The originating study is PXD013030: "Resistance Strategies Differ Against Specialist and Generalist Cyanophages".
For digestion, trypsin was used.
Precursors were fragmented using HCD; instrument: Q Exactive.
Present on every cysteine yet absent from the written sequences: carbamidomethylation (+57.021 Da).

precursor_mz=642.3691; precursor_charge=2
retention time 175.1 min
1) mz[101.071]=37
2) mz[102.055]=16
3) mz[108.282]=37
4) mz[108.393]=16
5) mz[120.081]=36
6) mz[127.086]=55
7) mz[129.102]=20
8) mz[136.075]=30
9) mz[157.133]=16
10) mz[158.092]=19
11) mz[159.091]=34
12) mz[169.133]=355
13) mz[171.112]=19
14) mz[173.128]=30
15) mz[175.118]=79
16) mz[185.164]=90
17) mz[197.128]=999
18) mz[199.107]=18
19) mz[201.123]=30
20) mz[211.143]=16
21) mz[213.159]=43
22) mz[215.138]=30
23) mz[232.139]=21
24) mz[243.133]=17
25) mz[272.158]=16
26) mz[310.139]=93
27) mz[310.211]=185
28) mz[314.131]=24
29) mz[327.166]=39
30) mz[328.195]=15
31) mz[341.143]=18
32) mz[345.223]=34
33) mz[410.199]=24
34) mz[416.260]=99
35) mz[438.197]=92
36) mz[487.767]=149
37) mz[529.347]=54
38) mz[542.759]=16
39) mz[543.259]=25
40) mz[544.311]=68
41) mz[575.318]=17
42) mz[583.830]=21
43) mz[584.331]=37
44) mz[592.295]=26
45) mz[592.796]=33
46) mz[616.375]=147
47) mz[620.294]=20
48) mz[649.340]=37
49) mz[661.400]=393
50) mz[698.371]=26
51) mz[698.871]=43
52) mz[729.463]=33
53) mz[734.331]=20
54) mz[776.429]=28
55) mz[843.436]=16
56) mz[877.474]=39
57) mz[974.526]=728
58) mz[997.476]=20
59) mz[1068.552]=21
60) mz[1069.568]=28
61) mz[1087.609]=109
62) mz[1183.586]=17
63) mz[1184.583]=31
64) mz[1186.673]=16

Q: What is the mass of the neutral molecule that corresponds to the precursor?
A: 1282.724 Da, from (m/z − 1.00728) × 2.

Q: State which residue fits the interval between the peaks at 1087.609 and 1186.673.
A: Peak-to-peak difference 99.064; matches valine (V), residue mass 99.068.

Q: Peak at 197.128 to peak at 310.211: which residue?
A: Subtraction gives 113.083, which matches the residue mass of leucine or isoleucine (L/I) (113.084).

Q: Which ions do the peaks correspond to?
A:
  175.118 y1
  661.400 y5
  776.429 y6
  877.474 y7
  974.526 y8
  487.767 y8^2
  1087.609 y9
  544.311 y9^2
  1186.673 y10
  197.128 b2
  310.211 b3
  158.092 y1-NH3
  169.133 a2
  171.112 internal PT-CO
  185.164 internal VI-CO
  199.107 internal PT
  211.143 internal IP
  213.159 internal VI
  314.131 internal PTD
  136.075 Y immonium

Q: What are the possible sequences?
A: PVIPTDPLIYR - firm

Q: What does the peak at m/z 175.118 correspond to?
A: m/z 175.118 is identified as y1, representing the last residue (R), charge 1+.

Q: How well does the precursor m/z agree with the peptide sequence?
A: m/z (calc) = 642.3715; error = -3.8 ppm.

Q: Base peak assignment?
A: m/z 197.128 is due to b2, that is, the first 2 residues (PV), charge 1+.